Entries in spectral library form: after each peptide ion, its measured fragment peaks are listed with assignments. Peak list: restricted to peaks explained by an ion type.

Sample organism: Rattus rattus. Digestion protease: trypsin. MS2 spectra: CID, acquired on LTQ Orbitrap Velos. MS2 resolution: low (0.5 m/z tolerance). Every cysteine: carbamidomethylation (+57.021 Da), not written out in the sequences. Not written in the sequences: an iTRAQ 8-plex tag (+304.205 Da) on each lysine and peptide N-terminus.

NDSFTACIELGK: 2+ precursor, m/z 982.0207
419.3, 24% [b1+]
451.4, 18% [y1+]
508.3, 37% [y2+]
534.3, 100% [b2+]
535.2, 17% [b2+ isotope]
621.4, 48% [y3+]
622.4, 10% [y3+ isotope]
732.5, 11% [y4-H2O+]
740.5, 13% [a4+]
750.5, 40% [y4+]
751.5, 11% [y4+ isotope]
768.5, 22% [b4+]
851.5, 21% [b5-H2O+]
863.6, 20% [y5+]
864.7, 8% [y5+ isotope]
869.5, 20% [b5+]
922.5, 19% [b6-H2O+]
940.6, 43% [b6+]
941.5, 11% [b6+ isotope]
1023.6, 34% [y6+]
1024.7, 12% [y6+ isotope]
1094.6, 31% [y7+]
1095.6, 11% [y7+ isotope]
1100.6, 29% [b7+]
1101.6, 12% [b7+ isotope]
1195.7, 35% [y8+]
1213.6, 26% [b8+]
1214.6, 12% [b8+ isotope]
1342.6, 58% [b9+ or y9+]
1429.7, 74% [y10+]
1430.7, 54% [y10+ isotope]
1455.7, 27% [b10+]
1456.7, 20% [b10+ isotope]
1512.7, 20% [b11+]
1513.7, 13% [b11+ isotope]
1544.8, 16% [y11+]
1545.8, 11% [y11+ isotope]
Assignment confidence: 0.99